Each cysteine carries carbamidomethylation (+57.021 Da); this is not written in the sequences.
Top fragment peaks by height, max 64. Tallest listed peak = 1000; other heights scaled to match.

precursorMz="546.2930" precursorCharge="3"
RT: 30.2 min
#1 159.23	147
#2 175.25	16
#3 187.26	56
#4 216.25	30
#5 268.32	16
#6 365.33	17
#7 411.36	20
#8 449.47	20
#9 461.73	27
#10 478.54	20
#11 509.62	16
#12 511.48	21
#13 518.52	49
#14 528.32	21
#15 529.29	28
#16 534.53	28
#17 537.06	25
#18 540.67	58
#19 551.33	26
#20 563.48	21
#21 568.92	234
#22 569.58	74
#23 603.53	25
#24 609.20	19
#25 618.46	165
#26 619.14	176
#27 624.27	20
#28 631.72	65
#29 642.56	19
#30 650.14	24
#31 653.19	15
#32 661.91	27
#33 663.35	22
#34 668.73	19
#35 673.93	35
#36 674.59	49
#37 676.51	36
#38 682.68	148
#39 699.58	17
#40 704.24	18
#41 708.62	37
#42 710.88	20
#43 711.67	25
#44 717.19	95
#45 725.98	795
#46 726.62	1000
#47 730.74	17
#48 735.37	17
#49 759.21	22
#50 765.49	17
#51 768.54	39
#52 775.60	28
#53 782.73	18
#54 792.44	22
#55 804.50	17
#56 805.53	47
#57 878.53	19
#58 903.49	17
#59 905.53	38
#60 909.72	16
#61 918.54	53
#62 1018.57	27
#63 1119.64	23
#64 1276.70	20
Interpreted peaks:
| m/z | ion |
|---|---|
| 725.98 | y12++ |
| 568.92 | y9++ |
| 618.46 | y10++ |
| 682.68 | y11++ |
| 159.23 | a2 |
| 717.19 | y12-H2O++ or y12-NH3++ |
| 187.26 | b2 |
| 518.52 | y8++ |
| 905.53 | y7-NH3 |
| 775.60 | y13++ |
| 461.73 | y7++ |
| 1018.57 | y8-NH3 |
| 551.33 | y4 |
| 1119.64 | y9-NH3 |
| 792.44 | y6-NH3 |
| 663.35 | y5-NH3 |
| 563.48 | b11-H2O++ |
Proposed sequence: SVSQVTLLEEGYRR (prob. 0.99)
Monoisotopic mass: 1635.8580 Da | Error: -0.5 ppm | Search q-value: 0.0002 | Observed mass: 1635.857 Da

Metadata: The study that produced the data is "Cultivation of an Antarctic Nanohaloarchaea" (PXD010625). The sample: run type: fraction series; organism: Candidatus Nanohaloarchaeum antarcticus with Halorubrum lacusprofundi (enrichment co-culture); material: cells (whole cell protein extract); extract: SDS-PAGE gel slice, in-gel trypsin digest; fraction: gel slice 52-95 kDa. Protease used: trypsin. Instrument | Orbitrap Fusion Lumos. Fragment m/z values are accurate only to about 0.5.